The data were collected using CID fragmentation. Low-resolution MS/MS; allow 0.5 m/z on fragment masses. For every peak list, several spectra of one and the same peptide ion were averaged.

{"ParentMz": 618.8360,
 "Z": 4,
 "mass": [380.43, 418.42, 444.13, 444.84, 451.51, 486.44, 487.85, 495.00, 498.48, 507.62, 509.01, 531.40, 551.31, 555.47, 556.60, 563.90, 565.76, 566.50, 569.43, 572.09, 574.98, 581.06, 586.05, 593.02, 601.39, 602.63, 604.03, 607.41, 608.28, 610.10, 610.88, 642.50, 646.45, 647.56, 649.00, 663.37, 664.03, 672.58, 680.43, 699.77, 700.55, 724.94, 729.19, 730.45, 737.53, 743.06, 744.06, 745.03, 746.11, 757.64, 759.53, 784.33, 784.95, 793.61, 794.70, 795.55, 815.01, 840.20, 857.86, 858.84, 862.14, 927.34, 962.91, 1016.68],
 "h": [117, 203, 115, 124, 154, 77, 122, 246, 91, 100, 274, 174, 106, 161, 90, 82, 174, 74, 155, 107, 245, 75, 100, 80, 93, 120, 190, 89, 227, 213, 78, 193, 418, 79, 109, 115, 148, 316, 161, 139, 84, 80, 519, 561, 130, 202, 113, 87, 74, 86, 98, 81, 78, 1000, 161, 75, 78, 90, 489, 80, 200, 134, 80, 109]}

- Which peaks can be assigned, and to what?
  - 551.31: y9++
- 608.28: y10++ +N
- 672.58: y11++ +Q
- 729.19: y12++ +I
- 486.44: y12+++
- 857.86: y14++ +QE
- 418.42: b1+ +(+304.21)-L
- 531.40: b2+ +I
- 646.45: b3+ +D
- 759.53: b4+ +L
- 1016.68: b6+ +QE
- 743.06: b10++
- 862.14: b12++ +TH
- 601.39: y5-H2O+
- 793.61: y13++ or b11++
- 647.56: b3+ iso1

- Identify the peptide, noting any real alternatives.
  (+304.21)-LIDLQEIQNITHMPFAER
Confidence in the match: 0.99
Also possible: none found

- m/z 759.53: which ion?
  m/z 759.53 is due to b4+, that is, the first 4 residues (LIDL), charge 1+.

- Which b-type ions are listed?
  b1, b2, b3, b4, b6, b10 and b12.

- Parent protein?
  Acetolactate synthase small subunit 2, chloroplastic (AHASS2, Q9FFF4), residues 372 to 389.